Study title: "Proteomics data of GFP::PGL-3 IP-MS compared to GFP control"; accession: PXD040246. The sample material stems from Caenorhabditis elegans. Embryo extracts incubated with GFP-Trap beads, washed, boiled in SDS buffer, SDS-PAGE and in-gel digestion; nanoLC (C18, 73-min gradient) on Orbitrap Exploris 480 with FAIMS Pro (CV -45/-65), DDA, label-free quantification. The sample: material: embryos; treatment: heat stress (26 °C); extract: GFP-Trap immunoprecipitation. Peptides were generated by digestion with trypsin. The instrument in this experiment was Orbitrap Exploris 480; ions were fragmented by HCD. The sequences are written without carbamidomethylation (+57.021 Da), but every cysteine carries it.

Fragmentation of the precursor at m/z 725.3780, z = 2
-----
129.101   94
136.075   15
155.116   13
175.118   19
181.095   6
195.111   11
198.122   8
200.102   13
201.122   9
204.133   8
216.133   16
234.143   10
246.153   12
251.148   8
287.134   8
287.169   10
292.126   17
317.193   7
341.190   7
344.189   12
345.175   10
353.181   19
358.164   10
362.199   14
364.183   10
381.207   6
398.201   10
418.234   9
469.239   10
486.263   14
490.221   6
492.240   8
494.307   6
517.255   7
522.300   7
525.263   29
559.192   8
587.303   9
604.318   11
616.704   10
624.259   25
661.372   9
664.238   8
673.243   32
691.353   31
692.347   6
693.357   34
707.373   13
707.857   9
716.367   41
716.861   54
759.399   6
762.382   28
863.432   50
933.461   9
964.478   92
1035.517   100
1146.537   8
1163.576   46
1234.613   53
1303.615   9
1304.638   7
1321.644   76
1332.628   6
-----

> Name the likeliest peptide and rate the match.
{"KSAQATTASWTAAR": "near certain"}

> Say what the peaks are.
1035.517 is y10, 964.478 is y9, 1321.644 is y13, 716.861 is precursor-NH3++, 1234.613 is y12, 863.432 is y8, 1163.576 is y11, 716.367 is precursor-H2O++, 691.353 is y6, 762.382 is y7, 175.118 is y1, 216.133 is b2, 486.263 is b5, 200.102 is internal AQ, 246.153 is y2, 604.318 is y5, 287.169 is b3, 398.201 is b4-NH3, 469.239 is b5-NH3, 345.175 is internal ATTA, 418.234 is y4, 1303.615 is y13-H2O, 587.303 is b6, 198.122 is b2-H2O, 287.134 is internal SAQ, 1146.537 is y11-NH3, 317.193 is y3, 759.399 is b8

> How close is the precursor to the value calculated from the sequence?
Taking 725.3759 as the calculated m/z, the error equals +2.9 ppm.

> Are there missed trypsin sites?
The chain stayed uncut after K1, which makes 1.

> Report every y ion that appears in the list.
y1, y2, y3, y4, y5, y6, y7, y8, y9, y10, y11, y12 and y13.

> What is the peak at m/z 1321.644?
The ion y13 accounts for m/z 1321.644: the last 13 residues (SAQATTASWTAAR), charge 1+.